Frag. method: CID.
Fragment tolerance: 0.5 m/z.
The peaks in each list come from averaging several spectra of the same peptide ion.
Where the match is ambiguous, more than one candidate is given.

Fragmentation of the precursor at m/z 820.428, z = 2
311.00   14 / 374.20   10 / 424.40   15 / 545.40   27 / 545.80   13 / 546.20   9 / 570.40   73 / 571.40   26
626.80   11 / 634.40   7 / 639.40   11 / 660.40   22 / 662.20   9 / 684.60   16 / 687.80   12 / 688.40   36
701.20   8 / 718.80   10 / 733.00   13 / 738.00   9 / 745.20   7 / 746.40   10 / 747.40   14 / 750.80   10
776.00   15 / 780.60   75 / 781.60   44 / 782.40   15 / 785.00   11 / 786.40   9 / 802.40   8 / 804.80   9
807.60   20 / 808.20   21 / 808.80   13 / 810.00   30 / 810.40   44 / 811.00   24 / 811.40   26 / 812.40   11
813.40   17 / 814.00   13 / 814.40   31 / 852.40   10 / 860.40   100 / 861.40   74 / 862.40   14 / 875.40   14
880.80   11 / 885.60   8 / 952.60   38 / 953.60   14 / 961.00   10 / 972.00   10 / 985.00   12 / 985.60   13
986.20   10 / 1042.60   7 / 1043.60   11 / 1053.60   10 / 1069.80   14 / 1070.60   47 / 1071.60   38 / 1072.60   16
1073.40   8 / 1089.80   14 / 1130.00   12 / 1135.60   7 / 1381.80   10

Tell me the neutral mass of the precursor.
1638.841 Da = 2 × (m/z − 1.00728).

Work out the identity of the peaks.
860.40: b7; 780.60: y7; 570.40: y5; 1070.60: b9; 781.60: y7 13C; 1071.60: b9 13C; 952.60: y9; 688.40: b5; 545.40: y10^2; 571.40: y5 13C; 660.40: a5; 953.60: y9 13C; 1089.80: y10; 374.20: y3; 1042.60: a9; 745.20: b6

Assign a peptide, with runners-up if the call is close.
E(pyro)IYYHGDPIPVNIK
Est. probability: 0.99

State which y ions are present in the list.
y3, y5, y7, y9 and y10.

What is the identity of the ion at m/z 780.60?
The signal at m/z 780.60 is annotated y7: the last 7 residues (PIPVNIK), charge 1+.

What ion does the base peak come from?
At m/z 860.40: b7, corresponding to the first 7 residues (EIYYHGD), charge 1+.

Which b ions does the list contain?
b5, b6, b7 and b9.